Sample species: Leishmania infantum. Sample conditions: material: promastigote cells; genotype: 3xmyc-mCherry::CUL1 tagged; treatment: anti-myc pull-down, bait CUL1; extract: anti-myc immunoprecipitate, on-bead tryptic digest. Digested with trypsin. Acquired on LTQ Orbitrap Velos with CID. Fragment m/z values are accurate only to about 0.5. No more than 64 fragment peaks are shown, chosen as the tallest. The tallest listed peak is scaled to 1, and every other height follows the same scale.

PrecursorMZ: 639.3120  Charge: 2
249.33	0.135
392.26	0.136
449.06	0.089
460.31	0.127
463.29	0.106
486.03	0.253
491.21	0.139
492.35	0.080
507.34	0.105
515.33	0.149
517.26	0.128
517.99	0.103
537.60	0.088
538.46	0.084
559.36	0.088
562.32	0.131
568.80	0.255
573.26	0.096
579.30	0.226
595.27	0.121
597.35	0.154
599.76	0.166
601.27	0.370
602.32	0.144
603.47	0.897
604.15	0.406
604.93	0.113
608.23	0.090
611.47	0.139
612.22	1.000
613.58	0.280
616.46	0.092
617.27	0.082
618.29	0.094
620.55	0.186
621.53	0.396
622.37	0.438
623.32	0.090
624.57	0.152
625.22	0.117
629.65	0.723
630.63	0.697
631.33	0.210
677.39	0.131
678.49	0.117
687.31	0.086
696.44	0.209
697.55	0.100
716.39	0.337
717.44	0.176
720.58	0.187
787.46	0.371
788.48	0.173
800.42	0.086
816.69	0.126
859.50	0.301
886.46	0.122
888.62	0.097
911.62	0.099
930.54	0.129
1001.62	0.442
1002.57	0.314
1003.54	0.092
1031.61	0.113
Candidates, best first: {"YIDVADPNNEK": 0.90}
Monoisotopic mass: 1276.5935 Da
Share of listed intensity explained: 22%
Bonds covered: 6 of 10
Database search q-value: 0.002
Neutral mass: 1276.609 Da
Fragment annotation: 601.27 -> y5 | 716.39 -> y6 | 787.46 -> y7 | 886.46 -> y8 | 1001.62 -> y9 | 392.26 -> b3 | 491.21 -> b4 | 562.32 -> b5 | 677.39 -> b6 | 888.62 -> b8 | 249.33 -> a2 | 463.29 -> a4 | 602.32 -> y5+i | 717.44 -> y6+i | 788.48 -> y7+i